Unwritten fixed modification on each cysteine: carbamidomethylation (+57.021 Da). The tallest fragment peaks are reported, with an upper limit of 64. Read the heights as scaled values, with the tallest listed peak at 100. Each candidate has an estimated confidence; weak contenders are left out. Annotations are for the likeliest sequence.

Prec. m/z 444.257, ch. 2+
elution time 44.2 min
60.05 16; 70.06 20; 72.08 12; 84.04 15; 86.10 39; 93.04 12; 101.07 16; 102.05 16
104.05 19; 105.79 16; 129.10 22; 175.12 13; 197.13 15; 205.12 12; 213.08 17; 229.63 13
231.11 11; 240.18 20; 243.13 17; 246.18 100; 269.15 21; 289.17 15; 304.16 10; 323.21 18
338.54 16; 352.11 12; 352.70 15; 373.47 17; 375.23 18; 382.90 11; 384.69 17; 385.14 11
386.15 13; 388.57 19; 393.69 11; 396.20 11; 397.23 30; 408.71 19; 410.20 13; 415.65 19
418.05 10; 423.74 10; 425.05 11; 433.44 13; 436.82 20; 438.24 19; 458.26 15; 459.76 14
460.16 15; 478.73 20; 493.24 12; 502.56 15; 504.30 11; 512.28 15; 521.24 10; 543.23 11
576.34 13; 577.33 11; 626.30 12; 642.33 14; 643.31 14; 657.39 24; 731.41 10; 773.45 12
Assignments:
70.06 Imm-P
72.08 Imm-V
104.05 Imm-M
129.10 y1-18
229.63 y4(2+)
231.11 b2
246.18 y2
458.26 y4
642.33 b6
657.39 y6
Best hit: MVAKPDVK
How sure: high
PTMs: none
Molecular formula: C39H70N10O11S
Intensity explained: 23%
Measured neutral mass: 886.499 Da
Stretches of unproven order: M1-V2, A3-K4, P5-D6, V7-K8

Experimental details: Source organism: Haloferax mediterranei ATCC 33500. Sample details: strain: R-4 (ATCC 33500); material: membrane fraction (detergent micelles); genotype: wild type; treatment: anaerobic with 50 mM nitrate (denitrifying); time: 6 days anaerobic incubation; medium: 20% salt water with 0.5% yeast extract; extract: Triton X-100 solubilised membrane proteins; method: reversed-phase peptide LC, positive ESI QTOF, Auto MS/MS. enzyme=trypsin. The fragmentation method was CID.